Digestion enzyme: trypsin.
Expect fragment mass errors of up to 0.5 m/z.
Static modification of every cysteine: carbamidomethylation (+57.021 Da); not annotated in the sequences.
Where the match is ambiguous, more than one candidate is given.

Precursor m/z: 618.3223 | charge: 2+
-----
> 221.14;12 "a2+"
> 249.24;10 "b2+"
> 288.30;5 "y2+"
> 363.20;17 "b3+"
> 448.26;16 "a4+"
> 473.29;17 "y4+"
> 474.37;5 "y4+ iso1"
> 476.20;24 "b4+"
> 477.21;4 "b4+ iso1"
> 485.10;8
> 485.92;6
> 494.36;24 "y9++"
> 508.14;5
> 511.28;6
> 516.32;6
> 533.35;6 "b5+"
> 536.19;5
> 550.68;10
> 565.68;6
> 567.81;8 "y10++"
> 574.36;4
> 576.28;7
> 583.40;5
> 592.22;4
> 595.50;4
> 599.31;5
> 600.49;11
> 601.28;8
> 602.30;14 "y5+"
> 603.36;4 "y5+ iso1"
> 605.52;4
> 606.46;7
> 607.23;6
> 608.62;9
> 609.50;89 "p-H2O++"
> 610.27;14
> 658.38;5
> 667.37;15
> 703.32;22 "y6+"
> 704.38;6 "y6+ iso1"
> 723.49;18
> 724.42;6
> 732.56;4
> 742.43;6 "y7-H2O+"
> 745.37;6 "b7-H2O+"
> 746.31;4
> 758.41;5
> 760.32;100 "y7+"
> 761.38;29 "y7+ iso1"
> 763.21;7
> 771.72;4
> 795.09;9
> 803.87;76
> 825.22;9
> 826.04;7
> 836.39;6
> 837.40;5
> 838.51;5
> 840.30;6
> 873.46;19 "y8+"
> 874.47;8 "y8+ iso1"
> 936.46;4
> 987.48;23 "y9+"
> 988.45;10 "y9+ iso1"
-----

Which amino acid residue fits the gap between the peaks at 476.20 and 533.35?
The separation is 57.15, consistent with glycine (G) at residue mass 57.02.

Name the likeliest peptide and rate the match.
1. TFNIGTEGQLR (0.99)

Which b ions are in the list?
b2, b3, b4 and b5.

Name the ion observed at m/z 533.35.
The ion b5+ gives the peak at m/z 533.35; it corresponds to the first 5 residues (TFNIG), charge 1+.

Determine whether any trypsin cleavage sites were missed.
No site was missed.